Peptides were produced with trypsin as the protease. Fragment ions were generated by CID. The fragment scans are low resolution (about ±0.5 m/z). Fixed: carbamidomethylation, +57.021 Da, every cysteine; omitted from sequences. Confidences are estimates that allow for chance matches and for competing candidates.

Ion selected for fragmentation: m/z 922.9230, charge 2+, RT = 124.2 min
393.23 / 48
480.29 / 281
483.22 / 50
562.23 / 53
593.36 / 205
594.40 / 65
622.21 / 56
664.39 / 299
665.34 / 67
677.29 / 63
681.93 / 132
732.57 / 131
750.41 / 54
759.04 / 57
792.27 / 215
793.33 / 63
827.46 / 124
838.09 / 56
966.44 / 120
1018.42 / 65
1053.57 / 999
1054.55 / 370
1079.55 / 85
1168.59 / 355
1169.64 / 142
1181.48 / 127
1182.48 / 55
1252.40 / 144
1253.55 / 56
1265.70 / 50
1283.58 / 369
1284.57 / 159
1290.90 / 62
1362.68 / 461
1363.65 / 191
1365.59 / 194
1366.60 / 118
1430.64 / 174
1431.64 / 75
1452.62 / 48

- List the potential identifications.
  AVDEFDDPEYALSFAR
Match confidence: 0.99

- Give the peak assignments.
  1053.57 is y9, 1054.55 is y9 M+1, 1283.58 is y11, 1168.59 is y10, 664.39 is y6, 480.29 is y4, 792.27 is b7, 593.36 is y5, 1365.59 is b12, 1430.64 is y12, 1284.57 is y11 M+1, 1252.40 is b11, 1169.64 is y10 M+1, 1181.48 is b10, 827.46 is y7, 1366.60 is b12 M+1, 1431.64 is y12 M+1, 665.34 is y6 M+1, 1018.42 is b9, 594.40 is y5 M+1, 677.29 is b6, 793.33 is b7 M+1, 1253.55 is b11 M+1, 838.09 is y14++, 1182.48 is b10 M+1, 562.23 is b5, 1265.70 is y11-H2O, 1452.62 is b13, 393.23 is y3

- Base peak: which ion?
  The peak at m/z 1053.57 comes from y9, that is, the last 9 residues (PEYALSFAR), charge 1+.

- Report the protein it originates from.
  Proline iminopeptidase (B9G79_02100, A0A1Z3N4P4, Bdellovibrio bacteriovorus), residues 213 to 228.